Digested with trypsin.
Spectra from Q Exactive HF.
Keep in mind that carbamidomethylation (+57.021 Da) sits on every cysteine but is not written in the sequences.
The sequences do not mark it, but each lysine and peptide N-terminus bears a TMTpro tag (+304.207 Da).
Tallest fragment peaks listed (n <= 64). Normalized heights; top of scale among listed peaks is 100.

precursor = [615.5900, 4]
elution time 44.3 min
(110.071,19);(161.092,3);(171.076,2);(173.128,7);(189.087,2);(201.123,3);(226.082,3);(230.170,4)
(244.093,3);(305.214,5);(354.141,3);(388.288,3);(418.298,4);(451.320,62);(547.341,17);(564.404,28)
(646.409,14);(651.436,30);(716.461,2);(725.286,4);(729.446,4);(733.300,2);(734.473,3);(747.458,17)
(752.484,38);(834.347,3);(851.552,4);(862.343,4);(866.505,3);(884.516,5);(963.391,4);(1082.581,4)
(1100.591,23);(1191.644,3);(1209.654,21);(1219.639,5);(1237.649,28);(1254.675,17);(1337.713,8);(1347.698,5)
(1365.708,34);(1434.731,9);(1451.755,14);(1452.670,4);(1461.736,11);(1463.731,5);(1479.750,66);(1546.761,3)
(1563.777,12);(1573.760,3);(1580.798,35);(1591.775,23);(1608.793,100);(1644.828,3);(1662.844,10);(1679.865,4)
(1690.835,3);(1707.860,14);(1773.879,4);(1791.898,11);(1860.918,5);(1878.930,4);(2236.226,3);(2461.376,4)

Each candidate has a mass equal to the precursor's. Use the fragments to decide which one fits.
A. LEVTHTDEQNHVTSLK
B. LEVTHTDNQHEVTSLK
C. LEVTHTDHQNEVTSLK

LEVTHTDHQNEVTSLK, labeled C. Count of matched b and y ions: 13 for A, 14 for B and 16 for C.

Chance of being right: 99%
Peak labels: 110.071: Imm-H | 161.092: internal-TS-CO | 171.076: internal-TS-H2O | 173.128: internal-VT-CO | 189.087: internal-TS | 201.123: internal-VT | 226.082: internal-NE-H2O | 244.093: internal-NE | 305.214: cleaved tag | 354.141: internal-HTD | 418.298: b1 | 451.320: y1 | 547.341: b2 | 564.404: y2 | 646.409: b3 | 651.436: y3 | 729.446: b4-H2O | 734.473: y4-H2O | 747.458: b4 | 752.484: y4 | 851.552: y5 | 866.505: b5-H2O | 884.516: b5 | 1082.581: b7-H2O | 1100.591: b7 | 1209.654: a8 | 1219.639: b8-H2O | 1237.649: b8 | 1337.713: a9 | 1347.698: b9-H2O | 1365.708: b9 | 1451.755: a10 | 1461.736: b10-H2O | 1479.750: b10 | 1580.798: a11 | 1591.775: b11-NH3 | 1608.793: b11 | 1679.865: a12 | 1690.835: b12-NH3 | 1707.860: b12 | 1791.898: b13-NH3 | 1878.930: b14-NH3